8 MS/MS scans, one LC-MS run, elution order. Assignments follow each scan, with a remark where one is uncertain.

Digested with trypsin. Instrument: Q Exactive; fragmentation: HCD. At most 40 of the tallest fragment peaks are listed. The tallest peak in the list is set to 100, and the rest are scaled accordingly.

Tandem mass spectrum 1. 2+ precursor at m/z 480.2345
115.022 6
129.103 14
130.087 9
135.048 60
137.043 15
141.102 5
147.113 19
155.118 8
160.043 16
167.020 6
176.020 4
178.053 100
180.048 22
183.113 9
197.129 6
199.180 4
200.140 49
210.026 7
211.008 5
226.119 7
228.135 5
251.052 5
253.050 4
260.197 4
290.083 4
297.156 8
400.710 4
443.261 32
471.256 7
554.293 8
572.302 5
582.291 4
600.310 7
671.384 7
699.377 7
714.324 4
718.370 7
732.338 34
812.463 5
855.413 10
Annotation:
ion	m/z
y1	147.113
y4	443.261
y5	572.302
y6	732.338
b2	228.135
y1-H2O	129.103
y1-NH3	130.087
y5-H2O	554.293
y6-H2O	714.324
a2	200.140
PQA internal	297.156
Top candidate: NIC(+57.02)EPQAK (prob. 85%) or another sequence or form (prob. 15%)
Modifications: carbamidomethylation on C3; Monoisotopic mass: 958.4542 Da; Precursor mass error: +0.2 ppm; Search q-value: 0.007; Residues the ladder does not order: N1-I2, P5-A7

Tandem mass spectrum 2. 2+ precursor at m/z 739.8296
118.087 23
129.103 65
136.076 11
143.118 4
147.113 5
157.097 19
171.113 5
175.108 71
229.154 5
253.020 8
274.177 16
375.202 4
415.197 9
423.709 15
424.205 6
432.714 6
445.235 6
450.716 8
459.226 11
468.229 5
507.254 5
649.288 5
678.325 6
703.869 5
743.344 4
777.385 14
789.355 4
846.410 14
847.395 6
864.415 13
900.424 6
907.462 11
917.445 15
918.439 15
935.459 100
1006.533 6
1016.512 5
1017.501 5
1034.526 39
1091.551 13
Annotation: none made
Top candidate: no reliable match

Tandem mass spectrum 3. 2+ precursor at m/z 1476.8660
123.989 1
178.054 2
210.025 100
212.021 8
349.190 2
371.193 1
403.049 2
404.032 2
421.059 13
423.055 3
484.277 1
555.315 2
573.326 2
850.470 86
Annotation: none made
Top candidate: none found

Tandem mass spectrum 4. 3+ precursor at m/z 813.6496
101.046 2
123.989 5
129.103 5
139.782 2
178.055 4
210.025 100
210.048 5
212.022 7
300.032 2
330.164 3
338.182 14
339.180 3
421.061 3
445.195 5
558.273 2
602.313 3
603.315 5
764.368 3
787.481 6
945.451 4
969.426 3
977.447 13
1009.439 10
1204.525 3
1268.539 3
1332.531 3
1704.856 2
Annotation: none made
Top candidate: unidentified

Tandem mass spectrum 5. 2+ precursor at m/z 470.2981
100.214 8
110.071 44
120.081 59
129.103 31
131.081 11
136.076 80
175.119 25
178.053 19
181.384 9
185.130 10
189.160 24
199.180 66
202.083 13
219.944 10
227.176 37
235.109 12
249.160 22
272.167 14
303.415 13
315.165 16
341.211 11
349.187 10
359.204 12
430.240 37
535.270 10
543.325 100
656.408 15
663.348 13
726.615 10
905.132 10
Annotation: none made
Top candidate: unknown

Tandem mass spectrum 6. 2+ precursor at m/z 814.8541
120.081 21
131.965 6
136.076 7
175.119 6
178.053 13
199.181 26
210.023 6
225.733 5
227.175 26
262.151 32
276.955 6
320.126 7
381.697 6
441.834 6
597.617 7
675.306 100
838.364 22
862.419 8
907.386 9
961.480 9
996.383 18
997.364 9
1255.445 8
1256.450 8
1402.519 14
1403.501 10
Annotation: none made
Top candidate: unknown

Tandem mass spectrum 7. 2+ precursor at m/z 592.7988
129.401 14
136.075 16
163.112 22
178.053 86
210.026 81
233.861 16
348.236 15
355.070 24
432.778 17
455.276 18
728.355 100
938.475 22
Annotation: none made
Top candidate: not identified

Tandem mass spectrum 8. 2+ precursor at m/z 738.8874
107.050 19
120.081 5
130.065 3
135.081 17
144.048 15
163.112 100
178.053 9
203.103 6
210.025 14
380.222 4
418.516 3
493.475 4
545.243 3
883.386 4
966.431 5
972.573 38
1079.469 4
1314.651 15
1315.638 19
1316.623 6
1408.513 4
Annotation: none made
Top candidate: no peptide assigned